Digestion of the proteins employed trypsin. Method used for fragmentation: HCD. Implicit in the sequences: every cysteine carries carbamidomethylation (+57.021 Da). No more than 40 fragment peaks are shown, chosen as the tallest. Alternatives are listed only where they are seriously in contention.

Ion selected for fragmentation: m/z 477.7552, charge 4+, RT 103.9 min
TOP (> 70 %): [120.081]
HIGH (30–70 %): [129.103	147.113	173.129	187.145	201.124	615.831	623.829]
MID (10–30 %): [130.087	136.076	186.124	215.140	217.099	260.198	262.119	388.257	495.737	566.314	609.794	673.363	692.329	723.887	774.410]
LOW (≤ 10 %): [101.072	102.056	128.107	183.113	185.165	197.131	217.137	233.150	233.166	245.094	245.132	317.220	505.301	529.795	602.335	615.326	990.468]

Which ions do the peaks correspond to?
147.113: y1
260.198: y2
566.314: y9^2+
623.829: y10^2+
673.363: y11^2+
723.887: y12^2+
774.410: y13^2+
262.119: b2
129.103: y1-H2O
130.087: y1-NH3
245.094: b2-NH3
173.129: internal-VT-CO
183.113: internal-VT-H2O
201.124: internal-VT
102.056: Imm-E
120.081: Imm-F

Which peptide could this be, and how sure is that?
FNVTTVDMTRKPEELK
Conf.: 0.99